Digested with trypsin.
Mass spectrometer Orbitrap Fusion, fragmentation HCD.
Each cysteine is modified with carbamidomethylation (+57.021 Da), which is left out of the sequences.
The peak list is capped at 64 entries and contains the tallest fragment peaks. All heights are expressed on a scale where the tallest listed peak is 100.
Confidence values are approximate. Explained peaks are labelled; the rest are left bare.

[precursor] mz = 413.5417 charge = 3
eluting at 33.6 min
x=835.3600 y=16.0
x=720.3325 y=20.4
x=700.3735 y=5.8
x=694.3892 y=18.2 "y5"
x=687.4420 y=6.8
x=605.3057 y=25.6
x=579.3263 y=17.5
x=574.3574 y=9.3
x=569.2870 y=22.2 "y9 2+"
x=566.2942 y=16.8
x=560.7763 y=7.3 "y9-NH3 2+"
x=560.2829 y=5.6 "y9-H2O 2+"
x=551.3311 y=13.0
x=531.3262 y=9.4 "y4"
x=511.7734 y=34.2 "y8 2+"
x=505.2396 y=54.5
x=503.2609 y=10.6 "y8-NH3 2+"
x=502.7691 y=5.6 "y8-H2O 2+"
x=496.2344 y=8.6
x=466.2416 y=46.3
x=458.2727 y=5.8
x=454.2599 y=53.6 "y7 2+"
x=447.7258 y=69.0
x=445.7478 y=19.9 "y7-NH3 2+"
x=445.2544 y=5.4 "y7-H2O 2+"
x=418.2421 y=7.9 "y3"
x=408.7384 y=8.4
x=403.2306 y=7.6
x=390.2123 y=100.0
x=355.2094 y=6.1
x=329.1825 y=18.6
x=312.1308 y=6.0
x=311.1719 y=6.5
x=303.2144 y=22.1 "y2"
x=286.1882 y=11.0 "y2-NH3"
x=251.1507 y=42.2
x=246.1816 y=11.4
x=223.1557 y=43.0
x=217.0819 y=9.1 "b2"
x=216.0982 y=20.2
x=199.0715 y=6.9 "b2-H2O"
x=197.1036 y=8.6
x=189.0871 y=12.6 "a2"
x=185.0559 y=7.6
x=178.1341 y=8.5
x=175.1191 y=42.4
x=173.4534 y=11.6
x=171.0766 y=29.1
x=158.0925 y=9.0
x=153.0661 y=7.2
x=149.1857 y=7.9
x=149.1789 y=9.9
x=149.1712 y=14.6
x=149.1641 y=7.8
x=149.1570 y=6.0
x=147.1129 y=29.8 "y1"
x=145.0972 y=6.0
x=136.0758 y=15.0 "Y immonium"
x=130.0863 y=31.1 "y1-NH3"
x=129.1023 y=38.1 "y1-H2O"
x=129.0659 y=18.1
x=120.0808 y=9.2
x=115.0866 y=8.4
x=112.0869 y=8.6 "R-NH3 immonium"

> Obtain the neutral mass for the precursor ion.
That works out to 1237.603 Da: (m/z − 1.00728) × 3.

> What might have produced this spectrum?
1. TDDGRYLDRK | firm, 99%

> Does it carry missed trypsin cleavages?
Yes; the enzyme missed 2, after R5 and R9.